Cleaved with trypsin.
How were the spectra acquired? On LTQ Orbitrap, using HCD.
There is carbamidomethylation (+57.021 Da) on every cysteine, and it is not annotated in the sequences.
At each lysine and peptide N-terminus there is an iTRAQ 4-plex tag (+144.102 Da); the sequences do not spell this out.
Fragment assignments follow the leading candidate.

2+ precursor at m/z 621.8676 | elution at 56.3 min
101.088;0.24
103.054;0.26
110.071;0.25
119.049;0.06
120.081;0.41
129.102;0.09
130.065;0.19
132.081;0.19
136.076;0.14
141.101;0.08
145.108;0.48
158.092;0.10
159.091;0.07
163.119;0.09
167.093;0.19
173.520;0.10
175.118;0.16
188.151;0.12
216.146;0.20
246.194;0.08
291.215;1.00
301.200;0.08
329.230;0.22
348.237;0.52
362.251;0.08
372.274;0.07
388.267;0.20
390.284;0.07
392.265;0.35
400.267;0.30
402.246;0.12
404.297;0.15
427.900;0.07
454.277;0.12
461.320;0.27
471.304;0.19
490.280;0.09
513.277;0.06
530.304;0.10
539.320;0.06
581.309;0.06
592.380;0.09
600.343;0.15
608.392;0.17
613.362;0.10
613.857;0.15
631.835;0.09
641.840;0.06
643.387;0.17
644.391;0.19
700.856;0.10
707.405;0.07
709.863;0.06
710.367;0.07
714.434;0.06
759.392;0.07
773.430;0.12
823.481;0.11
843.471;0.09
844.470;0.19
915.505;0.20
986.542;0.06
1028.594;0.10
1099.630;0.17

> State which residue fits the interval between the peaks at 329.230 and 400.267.
They sit 71.037 apart, and that matches alanine (A) (residue mass 71.037).

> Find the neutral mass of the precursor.
First m/z − 1.00728, then × 2: 1241.721 Da.

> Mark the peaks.
whole tag 145.108, b3 400.267, b2 329.230, b1 216.146, b4 471.304, y5 643.387, y1 175.118, b5 600.343, a1 188.151, y1-NH3 158.092, y4 530.304, y7 843.471, a3 372.274, y4-NH3 513.277

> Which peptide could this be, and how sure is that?
ALAAELNQLR (confidence 99%)